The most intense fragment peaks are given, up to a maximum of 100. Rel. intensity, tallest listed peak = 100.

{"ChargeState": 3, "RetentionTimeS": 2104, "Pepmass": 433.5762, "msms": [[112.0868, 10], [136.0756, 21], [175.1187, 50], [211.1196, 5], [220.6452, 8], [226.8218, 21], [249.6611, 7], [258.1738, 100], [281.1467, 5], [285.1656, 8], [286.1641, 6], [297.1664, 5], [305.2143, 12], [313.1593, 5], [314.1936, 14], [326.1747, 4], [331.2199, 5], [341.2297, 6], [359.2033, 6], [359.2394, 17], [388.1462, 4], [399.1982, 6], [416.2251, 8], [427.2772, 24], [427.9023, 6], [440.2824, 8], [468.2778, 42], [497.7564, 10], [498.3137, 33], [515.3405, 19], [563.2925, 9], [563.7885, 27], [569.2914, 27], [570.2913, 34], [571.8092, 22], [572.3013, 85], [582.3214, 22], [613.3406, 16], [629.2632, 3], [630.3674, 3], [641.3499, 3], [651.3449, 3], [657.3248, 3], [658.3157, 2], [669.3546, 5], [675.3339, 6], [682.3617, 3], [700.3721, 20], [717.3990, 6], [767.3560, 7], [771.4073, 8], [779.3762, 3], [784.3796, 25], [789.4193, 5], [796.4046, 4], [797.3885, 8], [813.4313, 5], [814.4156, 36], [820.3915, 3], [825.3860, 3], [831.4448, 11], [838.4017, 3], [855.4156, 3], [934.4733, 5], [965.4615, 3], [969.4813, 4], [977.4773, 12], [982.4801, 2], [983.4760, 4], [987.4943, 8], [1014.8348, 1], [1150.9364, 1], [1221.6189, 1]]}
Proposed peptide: (+304.21)-YNSDALRR
Confidence: very high, 99%
PTMs: a TMTpro tag on the N-terminus; Molecular formula: C49[13C]7H92N16[15N]2O17; Monoisotopic mass: 1297.7063 Da; Precursor mass error: +0.3 ppm; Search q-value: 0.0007; Neutral mass: 1297.707 Da; Stretches of unproven order: none
What each peak is: [(258.1738, "y4++"), (175.1187, "y1"), (468.2778, "b1"), (814.4156, "y7-NH3"), (498.3137, "y4-NH3"), (784.3796, "b4"), (427.2772, "y3-NH3"), (582.3214, "b2"), (136.0756, "imm. Y"), (700.3721, "y6-NH3"), (515.3405, "y4"), (613.3406, "y5-NH3"), (314.1936, "y2-NH3"), (305.2143, "tag ion"), (831.4448, "y7"), (112.0868, "imm. R-NH3"), (440.2824, "a1"), (416.2251, "y7++"), (767.3560, "b4-NH3"), (249.6611, "y4-NH3++"), (717.3990, "y6"), (427.9023, "parent-NH3+++"), (341.2297, "ALR internal"), (359.2033, "y6++"), (669.3546, "b3"), (331.2199, "y2"), (813.4313, "y7-H2O"), (388.1462, "NSDA internal"), (630.3674, "y5"), (855.4156, "b5"), (651.3449, "b3-H2O")]

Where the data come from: Protein cleavage by trypsin. Mass spectrometer: Orbitrap Fusion Lumos.